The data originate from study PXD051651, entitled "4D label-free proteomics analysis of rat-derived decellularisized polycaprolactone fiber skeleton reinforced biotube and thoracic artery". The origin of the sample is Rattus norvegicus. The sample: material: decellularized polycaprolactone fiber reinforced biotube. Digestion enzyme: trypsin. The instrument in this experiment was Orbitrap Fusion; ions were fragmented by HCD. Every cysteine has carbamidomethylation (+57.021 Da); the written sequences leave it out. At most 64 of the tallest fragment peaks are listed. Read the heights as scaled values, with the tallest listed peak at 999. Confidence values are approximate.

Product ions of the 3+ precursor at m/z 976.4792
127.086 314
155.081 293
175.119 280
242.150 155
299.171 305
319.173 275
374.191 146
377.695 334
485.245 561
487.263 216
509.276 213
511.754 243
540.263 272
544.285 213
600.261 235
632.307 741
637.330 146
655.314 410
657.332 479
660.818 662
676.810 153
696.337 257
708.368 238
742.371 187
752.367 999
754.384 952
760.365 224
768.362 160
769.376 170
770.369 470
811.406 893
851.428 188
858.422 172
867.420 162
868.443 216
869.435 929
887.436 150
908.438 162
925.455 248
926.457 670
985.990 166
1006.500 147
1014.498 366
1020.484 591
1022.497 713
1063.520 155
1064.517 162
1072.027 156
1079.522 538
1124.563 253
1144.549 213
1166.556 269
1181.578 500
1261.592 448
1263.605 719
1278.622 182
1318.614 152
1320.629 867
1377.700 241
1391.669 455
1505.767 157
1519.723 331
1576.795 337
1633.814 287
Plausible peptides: unknown
Measured neutral mass: 2926.416 Da